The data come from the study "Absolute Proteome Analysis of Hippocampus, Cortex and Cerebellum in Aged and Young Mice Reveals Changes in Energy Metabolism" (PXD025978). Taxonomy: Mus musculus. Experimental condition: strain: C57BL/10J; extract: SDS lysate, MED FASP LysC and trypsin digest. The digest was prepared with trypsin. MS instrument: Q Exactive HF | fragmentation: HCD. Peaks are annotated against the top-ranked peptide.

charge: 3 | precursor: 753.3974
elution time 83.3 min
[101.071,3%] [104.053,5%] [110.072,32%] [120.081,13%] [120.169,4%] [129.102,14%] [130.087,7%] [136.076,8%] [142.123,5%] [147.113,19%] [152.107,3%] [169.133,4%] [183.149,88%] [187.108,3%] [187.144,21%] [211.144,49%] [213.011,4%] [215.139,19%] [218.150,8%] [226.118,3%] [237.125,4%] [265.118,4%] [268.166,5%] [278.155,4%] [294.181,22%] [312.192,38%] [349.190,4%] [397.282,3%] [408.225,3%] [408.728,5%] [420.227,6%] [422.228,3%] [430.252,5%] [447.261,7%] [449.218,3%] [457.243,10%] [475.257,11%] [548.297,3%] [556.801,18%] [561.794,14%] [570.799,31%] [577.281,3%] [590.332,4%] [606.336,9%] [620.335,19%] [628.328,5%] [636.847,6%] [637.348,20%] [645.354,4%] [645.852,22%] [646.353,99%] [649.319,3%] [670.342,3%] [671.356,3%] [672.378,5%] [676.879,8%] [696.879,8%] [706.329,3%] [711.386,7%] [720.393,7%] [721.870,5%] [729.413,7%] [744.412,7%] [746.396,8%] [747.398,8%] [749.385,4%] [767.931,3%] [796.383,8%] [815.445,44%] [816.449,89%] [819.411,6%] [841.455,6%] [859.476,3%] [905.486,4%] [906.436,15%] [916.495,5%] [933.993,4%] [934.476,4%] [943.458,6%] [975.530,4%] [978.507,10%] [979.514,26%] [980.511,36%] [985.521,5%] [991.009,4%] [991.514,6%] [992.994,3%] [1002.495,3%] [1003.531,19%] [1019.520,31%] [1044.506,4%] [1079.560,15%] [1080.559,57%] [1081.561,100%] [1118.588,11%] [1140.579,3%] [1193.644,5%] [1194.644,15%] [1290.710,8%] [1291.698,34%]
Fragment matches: Imm-Q at 101.071; Imm-M at 104.053; Imm-H at 110.072; Imm-F at 120.081; y1-H2O at 129.102; y1-NH3 at 130.087; y1 at 147.113; y2 at 278.155; y4 at 449.218; b11-H2O^2 at 561.794; b11^2 at 570.799; y5 at 577.281; b12^2 at 620.335; y11^2 at 628.328; b13^2 at 676.879; b14-H2O^2 at 711.386; b14^2 at 720.393; b7 at 746.396; precursor-H2O^3 at 747.398; b15-H2O^2 at 767.931; y7 at 819.411; b16^2 at 841.455; b8 at 859.476; b17^2 at 905.486; y8 at 906.436; b9 at 916.495; b18^2 at 933.993; y18-H2O^2 at 978.507; b10-H2O at 985.521; b19^2 at 991.009; b19^2+i at 991.514; y9-NH3 at 1002.495; b10 at 1003.531; y9 at 1019.520; y10 at 1118.588
First choice: ARGSIFNLGSHVLSLEQGNMK, 99%
PTMs: none
Theoretical neutral mass: 2257.1637 Da
Error: +2.9 ppm
Intensity explained: 25%
Cleavages seen: 13 of 20
Source protein: Pregnancy zone protein (Pzp, Q61838)
Protein positions: 500-520
Species: Mus musculus